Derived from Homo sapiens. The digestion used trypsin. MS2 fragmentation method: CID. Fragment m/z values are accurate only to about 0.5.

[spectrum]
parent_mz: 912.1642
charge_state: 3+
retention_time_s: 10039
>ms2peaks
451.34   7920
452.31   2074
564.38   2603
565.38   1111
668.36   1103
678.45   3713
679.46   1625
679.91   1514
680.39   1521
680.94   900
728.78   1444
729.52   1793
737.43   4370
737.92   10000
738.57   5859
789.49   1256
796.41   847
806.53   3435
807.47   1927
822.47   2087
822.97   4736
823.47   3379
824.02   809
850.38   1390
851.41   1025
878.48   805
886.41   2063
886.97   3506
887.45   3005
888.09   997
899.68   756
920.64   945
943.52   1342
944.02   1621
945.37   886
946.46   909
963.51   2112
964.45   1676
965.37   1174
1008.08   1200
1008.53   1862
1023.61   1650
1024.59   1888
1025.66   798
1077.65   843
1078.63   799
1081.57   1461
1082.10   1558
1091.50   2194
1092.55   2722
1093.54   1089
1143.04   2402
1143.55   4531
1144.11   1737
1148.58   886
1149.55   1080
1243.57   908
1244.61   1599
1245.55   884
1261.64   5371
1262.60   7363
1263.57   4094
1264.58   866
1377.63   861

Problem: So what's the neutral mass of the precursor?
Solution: 2733.471 Da, where the mass equals 3 times (m/z − 1.00728).

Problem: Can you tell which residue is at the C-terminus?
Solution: That is lysine (K).

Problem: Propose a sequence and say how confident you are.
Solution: TEETLFEIQGIDPIASAIQNLK[TMTpro] (0.99)

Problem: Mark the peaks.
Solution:
ion	m/z
y1	451.34
y1 M+1	452.31
y2	564.38
y2 M+1	565.38
y3	678.45
y3 M+1	679.46
y10++ or b12-H2O++	679.91
y11++ or b13++	737.43
y4-NH3	789.49
y4	806.53
y4 M+1	807.47
y13++	822.97
b7	850.38
y14++	886.97
b17-H2O++	899.68
y15++	943.52
b8	963.51
y16++	1008.08
y7	1077.65
y17++	1081.57
b9	1091.50
b10	1148.58
b11 or y9	1261.64